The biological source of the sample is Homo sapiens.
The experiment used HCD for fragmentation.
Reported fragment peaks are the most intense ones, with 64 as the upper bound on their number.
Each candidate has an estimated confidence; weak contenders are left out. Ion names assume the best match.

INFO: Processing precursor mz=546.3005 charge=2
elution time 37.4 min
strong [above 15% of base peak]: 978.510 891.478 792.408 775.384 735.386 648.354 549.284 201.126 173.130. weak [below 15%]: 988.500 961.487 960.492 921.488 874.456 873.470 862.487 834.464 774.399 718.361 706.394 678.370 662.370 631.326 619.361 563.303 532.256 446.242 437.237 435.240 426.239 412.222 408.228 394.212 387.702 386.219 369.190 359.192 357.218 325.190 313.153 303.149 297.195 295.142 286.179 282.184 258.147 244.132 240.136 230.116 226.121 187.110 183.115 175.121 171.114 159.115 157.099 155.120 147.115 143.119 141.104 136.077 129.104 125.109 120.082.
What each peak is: {"y(2)": 230.116, "y(3)": 386.219, "y(4)": 549.284, "y(5)": 648.354, "y(6)": 735.386, "y(7)": 792.408, "y(8)": 891.478, "y(8)^2+": 446.242, "y(9)": 978.510, "b(2)": 201.126, "b(4)": 357.218, "b(8)": 862.487, "y(3)-NH3": 369.190, "y(4)-NH3": 532.256, "y(5)-NH3": 631.326, "y(6)-NH3": 718.361, "y(6)-H2O^2+": 359.192, "y(7)-H2O": 774.399, "y(7)-NH3": 775.384, "y(7)-H2O^2+": 387.702, "y(8)-H2O": 873.470, "y(8)-NH3": 874.456, "y(8)-H2O^2+": 437.237, "y(9)-H2O": 960.492, "y(9)-NH3": 961.487, "b(2)-H2O": 183.115, "b(3)-H2O": 282.184, "b(5)-H2O": 426.239, "a(2)": 173.130, "internal VG-CO": 129.104, "internal VG": 157.099, "internal SV-CO": 159.115, "internal SV": 187.110, "internal SVG-H2O": 226.121, "internal SVG": 244.132, "imm Y": 136.077}
Leading candidate: LSVGSVYRPN (almost certain)
Modified residues: none
Calculated mass: 1090.5771 Da
Protein: Lysyl oxidase homolog 1 (LOXL1, Q08397)
Neutral mass: 1090.586 Da
Residues whose order the peaks leave open: P9-N10